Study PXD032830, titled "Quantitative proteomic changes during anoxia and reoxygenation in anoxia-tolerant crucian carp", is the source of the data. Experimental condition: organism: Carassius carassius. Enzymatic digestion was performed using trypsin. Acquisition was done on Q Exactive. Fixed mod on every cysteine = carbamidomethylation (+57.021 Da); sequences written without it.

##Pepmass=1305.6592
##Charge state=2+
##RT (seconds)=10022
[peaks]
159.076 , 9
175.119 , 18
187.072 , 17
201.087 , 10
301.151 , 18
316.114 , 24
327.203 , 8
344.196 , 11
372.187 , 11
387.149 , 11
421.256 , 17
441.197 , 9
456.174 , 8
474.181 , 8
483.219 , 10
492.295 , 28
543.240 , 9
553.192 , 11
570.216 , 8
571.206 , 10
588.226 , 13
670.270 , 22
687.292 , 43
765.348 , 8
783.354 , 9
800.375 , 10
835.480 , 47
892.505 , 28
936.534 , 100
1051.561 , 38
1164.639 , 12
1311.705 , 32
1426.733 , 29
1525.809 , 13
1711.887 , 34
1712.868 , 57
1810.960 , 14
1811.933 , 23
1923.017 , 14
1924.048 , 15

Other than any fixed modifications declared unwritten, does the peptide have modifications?
No, nothing to report.

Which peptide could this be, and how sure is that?
DAEASNVLVGEVDFLDTPFVAFVR
Confidence: 0.98
Other candidates: none found

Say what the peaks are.
a2: 159.076
y1: 175.119
b2: 187.072
AE internal: 201.087
SNV internal: 301.151
b3: 316.114
NVL internal: 327.203
PFV internal: 344.196
ASNV internal: 372.187
b4: 387.149
y3: 421.256
b5-18: 456.174
b5: 474.181
y4: 492.295
b6-18: 570.216
b6-17: 571.206
b6: 588.226
b7-17: 670.270
b7: 687.292
b8-17: 783.354
b8: 800.375
y7: 835.480
y8: 936.534
y9: 1051.561
y10: 1164.639
y11: 1311.705
y12: 1426.733
y13: 1525.809
y15: 1711.887
y16: 1810.960
y17: 1924.048